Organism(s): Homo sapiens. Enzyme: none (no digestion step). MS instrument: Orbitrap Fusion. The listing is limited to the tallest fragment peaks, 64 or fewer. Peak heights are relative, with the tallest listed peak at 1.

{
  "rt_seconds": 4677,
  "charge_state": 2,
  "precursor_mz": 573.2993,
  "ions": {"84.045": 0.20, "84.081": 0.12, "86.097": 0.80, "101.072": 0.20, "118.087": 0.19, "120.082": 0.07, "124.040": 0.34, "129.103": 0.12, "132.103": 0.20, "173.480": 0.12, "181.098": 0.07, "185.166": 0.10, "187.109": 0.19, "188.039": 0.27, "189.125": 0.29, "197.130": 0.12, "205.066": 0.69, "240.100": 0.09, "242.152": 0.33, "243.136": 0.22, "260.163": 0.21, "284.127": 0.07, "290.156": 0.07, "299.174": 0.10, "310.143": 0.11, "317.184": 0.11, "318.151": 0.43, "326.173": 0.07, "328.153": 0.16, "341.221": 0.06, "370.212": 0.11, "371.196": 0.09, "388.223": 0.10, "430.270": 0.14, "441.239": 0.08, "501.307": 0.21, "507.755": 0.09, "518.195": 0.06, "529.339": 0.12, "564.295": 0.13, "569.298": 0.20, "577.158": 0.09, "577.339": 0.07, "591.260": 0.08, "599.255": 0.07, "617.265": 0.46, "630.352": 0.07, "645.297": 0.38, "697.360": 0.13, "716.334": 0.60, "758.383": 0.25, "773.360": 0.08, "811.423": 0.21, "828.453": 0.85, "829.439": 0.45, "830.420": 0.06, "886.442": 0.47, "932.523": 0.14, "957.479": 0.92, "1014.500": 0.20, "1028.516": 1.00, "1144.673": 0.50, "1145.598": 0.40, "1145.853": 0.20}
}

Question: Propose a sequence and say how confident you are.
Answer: GM(+15.99)IPTELQQL - 99%

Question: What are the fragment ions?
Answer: {"y7": 828.453, "imm L/I": 86.097, "b2": 205.066, "b8": 886.442, "b3": 318.151, "prec": 1145.598, "b6": 645.297, "y2-H2O": 242.152, "b7": 758.383, "y2-NH3": 243.136, "y2": 260.163, "y7-NH3": 811.423, "y4": 501.307, "imm E-H2O": 84.045, "imm Q": 101.072, "b9": 1014.500, "internal PTELQ": 569.298, "y1": 132.103, "internal PTE": 328.153, "internal PTELQQ": 697.360, "prec-H2O(2+)": 564.295, "internal PTE-H2O": 310.143, "y3-H2O": 370.212, "y3": 388.223, "y3-NH3": 371.196, "internal IPTE": 441.239, "y5": 630.352, "a3": 290.156}

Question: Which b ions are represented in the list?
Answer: b2, b3, b6, b7, b8 and b9.

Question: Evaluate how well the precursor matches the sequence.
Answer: Referenced to the computed m/z of 573.2972, the error is +3.7 ppm.

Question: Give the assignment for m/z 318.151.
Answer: Assignment for m/z 318.151: b3, i.e. the first 3 residues (GMI), charge 1+.

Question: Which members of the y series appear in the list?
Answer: y1, y2, y3, y4, y5 and y7.